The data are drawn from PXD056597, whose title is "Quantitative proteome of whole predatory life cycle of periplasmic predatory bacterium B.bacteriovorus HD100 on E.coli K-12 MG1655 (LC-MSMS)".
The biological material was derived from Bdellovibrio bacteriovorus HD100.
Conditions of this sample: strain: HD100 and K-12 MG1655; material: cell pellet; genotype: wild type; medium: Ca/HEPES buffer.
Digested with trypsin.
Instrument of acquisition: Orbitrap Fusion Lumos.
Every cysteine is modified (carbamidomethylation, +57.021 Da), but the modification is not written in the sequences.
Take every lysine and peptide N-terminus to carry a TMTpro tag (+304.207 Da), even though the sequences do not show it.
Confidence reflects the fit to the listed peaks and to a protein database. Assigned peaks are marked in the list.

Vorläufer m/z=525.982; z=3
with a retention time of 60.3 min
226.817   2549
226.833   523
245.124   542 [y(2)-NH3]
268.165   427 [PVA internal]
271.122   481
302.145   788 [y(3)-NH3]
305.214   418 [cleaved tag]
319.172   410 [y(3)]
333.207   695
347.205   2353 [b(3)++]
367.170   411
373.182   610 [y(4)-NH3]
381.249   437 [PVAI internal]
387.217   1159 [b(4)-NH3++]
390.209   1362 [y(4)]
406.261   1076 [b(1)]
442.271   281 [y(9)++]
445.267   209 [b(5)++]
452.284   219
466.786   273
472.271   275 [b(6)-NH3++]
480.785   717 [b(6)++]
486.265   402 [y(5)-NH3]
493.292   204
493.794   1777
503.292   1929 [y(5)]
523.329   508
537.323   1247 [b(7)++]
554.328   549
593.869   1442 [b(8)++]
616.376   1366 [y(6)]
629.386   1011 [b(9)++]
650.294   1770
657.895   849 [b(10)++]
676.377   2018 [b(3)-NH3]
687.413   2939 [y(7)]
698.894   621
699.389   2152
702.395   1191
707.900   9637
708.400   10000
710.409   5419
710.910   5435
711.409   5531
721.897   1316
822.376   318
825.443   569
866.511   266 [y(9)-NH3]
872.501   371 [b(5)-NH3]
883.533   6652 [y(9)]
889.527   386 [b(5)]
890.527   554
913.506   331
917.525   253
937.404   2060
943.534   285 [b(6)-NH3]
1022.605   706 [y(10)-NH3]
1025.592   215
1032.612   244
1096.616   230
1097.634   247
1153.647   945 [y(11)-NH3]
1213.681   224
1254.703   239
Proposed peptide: TMRPVAILAGSR [99%]
Molecular formula: C62[13C]7H123N19[15N]2O18S | Monoisotopic mass: 1574.9251 Da | Explained intensity: 37% | Bonds covered: 8 of 11 | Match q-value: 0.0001 | Taxon: Bdellovibrio bacteriovorus | Observed mass: 1574.924 Da | Order not fixed by the main ion series: M2-R3, P4-V5, S11-R12